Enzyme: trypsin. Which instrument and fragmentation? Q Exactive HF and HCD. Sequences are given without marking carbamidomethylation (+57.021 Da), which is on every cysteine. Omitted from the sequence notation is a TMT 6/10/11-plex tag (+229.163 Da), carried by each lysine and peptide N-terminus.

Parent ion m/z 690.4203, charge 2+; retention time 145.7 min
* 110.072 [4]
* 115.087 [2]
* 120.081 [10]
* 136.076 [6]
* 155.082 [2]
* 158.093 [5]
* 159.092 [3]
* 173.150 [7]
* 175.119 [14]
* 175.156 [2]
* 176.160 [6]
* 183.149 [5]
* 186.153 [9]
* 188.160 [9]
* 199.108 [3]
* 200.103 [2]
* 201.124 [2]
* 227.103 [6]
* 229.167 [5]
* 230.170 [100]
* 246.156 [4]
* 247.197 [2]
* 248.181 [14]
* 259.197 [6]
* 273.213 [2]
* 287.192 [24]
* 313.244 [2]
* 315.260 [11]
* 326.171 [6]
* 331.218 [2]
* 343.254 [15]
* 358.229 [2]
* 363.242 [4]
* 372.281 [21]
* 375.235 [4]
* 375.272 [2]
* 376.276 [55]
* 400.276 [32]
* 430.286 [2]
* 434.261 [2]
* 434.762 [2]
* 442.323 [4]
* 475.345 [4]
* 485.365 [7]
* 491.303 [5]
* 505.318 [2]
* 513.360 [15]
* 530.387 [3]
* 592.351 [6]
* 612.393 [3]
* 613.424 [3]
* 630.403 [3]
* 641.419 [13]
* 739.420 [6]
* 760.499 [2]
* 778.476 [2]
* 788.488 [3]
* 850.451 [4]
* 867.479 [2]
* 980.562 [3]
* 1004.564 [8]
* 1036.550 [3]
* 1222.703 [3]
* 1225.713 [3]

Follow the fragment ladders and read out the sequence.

Given a precursor m/z of 690.4203 and a charge of 2+, the neutral mass equals 1378.826 Da.

y-ion series, C-terminus onward, starting at 19.018 (water plus a proton):
y1 376.276: +357.258 = K(+229.16)
y2 491.303: +115.027 = D
y3 592.351: +101.048 = T
y4 739.420: +147.069 = F
y5 867.479: +128.059 = Q
y6 980.562: +113.083 = L/I
Step from the final y ion to the whole peptide (MH+): 399.27 = a gap that may be A + V, or G + L/I, after taking off the terminal +229.16 (this step gives no order)

b series (read from the N-terminus; start 1.007, a proton):
b1 287.192: +286.185 = G with the terminal +229.16
b2 400.276: +113.084 = L/I
b3 513.360: +113.084 = L/I
b4 641.419: +128.059 = Q
b5 788.488: +147.069 = F
b7 1004.564: +216.076 = a gap that may be D + T, or E + S (this step gives no order)
Last b ion to whole peptide (MH+, less water): 357.26 = K(+229.16)

The peptide GLIQFTDK is the match, with a theoretical mass of 1378.823 Da. The mass differences alone cannot distinguish L from I.

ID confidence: confident
Interpreted peaks:
imm(F)	120.081
tag ion	230.170
a1	259.197
b1	287.192
a2	372.281
y1	376.276
b2	400.276
a3	485.365
y2	491.303
b3	513.360
y3	592.351
a4	613.424
b4	641.419
y4	739.420
b5	788.488
y5-17	850.451
y5	867.479
y6	980.562
b7	1004.564